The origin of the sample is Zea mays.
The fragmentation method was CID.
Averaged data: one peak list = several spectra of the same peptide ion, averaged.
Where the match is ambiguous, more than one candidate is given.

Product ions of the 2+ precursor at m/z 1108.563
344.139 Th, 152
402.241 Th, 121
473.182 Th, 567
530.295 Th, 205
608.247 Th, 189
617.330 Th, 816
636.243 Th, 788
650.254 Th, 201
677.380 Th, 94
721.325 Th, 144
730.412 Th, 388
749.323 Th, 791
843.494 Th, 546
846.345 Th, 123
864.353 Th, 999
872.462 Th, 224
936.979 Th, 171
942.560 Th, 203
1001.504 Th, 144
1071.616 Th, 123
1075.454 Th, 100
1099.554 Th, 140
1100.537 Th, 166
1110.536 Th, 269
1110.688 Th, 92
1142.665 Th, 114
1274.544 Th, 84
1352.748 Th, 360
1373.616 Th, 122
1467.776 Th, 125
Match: DVEEYLDPNAQVLLSQLNR (high, 99%)
Bond coverage: 13 of 18
Annotated peaks:
344.139	b3
402.241	y3
473.182	b4
530.295	y4
608.247	a5
617.330	y5
636.243	b5
721.325	a6
730.412	y6
749.323	b6
843.494	y7
846.345	b7-H2O
864.353	b7
872.462	y15^2+
936.979	y16^2+
942.560	y8
1001.504	y17^2+
1075.454	b9
1099.554	precursor-H2O^2+
1274.544	b11
1352.748	y12
1373.616	b12
1467.776	y13